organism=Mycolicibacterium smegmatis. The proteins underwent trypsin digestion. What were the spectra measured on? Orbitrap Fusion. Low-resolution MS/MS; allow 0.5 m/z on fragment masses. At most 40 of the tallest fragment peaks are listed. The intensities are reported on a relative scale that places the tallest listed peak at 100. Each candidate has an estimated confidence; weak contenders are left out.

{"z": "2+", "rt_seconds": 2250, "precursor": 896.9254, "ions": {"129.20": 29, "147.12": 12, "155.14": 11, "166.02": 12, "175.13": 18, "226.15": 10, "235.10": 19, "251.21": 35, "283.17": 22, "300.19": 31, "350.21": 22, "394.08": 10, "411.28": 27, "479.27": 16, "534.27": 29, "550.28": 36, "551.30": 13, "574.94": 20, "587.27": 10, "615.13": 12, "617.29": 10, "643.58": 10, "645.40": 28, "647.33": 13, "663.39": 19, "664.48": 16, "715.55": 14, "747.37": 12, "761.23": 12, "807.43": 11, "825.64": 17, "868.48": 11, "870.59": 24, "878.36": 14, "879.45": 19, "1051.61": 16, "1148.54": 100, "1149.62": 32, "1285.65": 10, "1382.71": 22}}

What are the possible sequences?
GPQQPHPPFC(+57.02)IGGSGEK (confidence 99%)

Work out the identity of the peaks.
147.12: y1, 534.27: y6, 647.33: y7, 807.43: y8, 1051.61: y10, 1148.54: y11, 574.94: y11^2, 1285.65: y12, 643.58: y12^2, 1382.71: y13, 868.48: y16^2, 155.14: b2, 283.17: b3, 411.28: b4, 645.40: b6, 129.20: y1-H2O, 394.08: b4-NH3, 617.29: a6, 1149.62: y11 M+1

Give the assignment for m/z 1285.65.
The peak at m/z 1285.65 is assigned to y12, which represents the last 12 residues (HPPFCIGGSGEK), charge 1+.

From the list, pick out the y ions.
y1, y6, y7, y8, y10, y11, y12, y13 and y16.

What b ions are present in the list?
b2, b3, b4 and b6.